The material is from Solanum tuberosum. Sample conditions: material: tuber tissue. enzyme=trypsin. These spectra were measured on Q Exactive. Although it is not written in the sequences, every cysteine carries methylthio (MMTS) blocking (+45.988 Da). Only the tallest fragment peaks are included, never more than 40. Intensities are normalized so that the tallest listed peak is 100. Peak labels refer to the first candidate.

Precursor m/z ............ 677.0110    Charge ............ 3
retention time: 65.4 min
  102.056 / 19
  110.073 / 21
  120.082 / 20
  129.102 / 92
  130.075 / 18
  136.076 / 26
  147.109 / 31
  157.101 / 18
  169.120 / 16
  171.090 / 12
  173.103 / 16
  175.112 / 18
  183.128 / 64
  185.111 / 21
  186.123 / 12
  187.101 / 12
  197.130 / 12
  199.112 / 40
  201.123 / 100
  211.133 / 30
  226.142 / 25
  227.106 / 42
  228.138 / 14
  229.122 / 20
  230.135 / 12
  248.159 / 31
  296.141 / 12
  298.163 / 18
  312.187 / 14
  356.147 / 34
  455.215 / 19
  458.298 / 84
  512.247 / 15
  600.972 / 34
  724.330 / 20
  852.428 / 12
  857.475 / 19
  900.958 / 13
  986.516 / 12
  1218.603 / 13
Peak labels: 102.056 -> a1, 129.102 -> y1-H2O, 201.123 -> a2, 229.122 -> b2, 248.159 -> y2, 356.147 -> internal PEE, 455.215 -> b4, 458.298 -> y4, 600.972 -> y16+++, 852.428 -> y15++, 857.475 -> y8, 900.958 -> y16++, 986.516 -> y9, 1218.603 -> y11
Possible peptides:
* EVPEEVKTMEGENVPLTK (confidence 90%)
Modified residues: none; Elemental formula: C87H145N21O32S; Calculated monoisotopic mass: 2028.0085 Da; Precursor error: +1.3 ppm; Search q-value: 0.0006; Measured neutral mass: 2028.011 Da